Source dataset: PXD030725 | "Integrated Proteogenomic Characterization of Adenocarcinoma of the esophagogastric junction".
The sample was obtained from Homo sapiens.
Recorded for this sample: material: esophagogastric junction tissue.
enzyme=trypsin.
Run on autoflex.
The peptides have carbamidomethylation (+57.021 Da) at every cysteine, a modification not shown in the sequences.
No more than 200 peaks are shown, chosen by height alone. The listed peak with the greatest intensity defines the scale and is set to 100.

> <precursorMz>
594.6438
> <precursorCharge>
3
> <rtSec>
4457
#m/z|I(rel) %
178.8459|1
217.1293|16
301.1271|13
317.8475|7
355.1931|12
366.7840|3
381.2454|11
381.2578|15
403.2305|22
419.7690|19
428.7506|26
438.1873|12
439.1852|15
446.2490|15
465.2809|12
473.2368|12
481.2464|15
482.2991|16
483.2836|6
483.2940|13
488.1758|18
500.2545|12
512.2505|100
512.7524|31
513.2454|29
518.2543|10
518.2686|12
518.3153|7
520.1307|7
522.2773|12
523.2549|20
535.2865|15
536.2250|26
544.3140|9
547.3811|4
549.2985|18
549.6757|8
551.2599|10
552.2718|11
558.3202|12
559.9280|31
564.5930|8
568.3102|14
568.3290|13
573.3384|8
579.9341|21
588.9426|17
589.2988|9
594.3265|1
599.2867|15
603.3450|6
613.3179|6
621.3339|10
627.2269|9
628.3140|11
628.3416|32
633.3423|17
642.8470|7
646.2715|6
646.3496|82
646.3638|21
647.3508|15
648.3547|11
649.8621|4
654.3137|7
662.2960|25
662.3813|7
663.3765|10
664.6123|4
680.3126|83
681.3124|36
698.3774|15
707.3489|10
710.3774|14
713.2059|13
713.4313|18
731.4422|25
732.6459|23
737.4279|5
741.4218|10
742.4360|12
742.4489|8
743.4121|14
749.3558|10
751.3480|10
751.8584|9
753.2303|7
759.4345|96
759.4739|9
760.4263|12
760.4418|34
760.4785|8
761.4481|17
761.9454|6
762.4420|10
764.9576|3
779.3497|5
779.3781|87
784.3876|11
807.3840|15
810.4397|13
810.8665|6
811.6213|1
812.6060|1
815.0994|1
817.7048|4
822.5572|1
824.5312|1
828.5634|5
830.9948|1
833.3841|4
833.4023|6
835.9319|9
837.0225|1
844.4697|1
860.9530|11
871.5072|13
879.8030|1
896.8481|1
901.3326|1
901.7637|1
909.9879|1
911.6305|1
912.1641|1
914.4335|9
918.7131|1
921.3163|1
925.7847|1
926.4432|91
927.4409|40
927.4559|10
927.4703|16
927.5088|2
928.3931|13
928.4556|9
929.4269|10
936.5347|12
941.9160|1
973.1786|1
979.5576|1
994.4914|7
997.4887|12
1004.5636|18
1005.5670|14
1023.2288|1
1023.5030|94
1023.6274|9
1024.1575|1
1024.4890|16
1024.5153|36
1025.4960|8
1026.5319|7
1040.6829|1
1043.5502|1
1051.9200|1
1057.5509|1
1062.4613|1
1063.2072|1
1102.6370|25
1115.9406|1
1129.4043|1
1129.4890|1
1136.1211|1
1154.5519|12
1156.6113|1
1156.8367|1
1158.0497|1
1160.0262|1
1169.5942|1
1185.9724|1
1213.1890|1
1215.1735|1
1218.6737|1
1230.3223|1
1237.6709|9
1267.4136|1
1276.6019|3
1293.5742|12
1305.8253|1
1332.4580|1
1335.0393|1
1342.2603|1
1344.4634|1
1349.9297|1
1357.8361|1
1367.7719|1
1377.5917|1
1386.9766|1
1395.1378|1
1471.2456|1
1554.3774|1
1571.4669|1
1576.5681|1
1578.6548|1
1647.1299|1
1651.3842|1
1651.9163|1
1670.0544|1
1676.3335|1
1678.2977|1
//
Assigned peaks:
m/z 438.19: y3
m/z 551.26: y4
m/z 680.31: y5
m/z 779.38: y6
m/z 926.44: y7
m/z 1023.50: y8
m/z 512.25: y8²⁺
m/z 483.29: b5
m/z 646.35: b6
m/z 759.43: b7
m/z 428.75: b8²⁺
m/z 1102.64: b10
m/z 662.30: y5-H2O
m/z 465.28: b5-H2O
m/z 628.34: b6-H2O
m/z 741.42: b7-H2O
m/z 731.44: a7
m/z 473.24: PFVE internal
m/z 544.31: PIGYL internal
m/z 512.75: y8²⁺+i
m/z 647.35: b6+i
m/z 648.35: b6+2i
m/z 681.31: y5+i
m/z 760.44: b7+i
m/z 761.45: b7+2i
m/z 927.44: y7+i
Suggested sequence: KSPIGYLPFVEICMK
How sure: firm, 99%
Modified residues: only the fixed ones
Elemental formula: C83H132N18O21S2
Calculated monoisotopic mass: 1780.9256 Da
Explained intensity: 44%
Bond coverage: 8 of 14
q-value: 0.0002
From protein: Vacuolar protein sorting-associated protein 16 homolog (VPS16, Q9H269)
Residues: 751-765
Precursor neutral mass: 1780.910 Da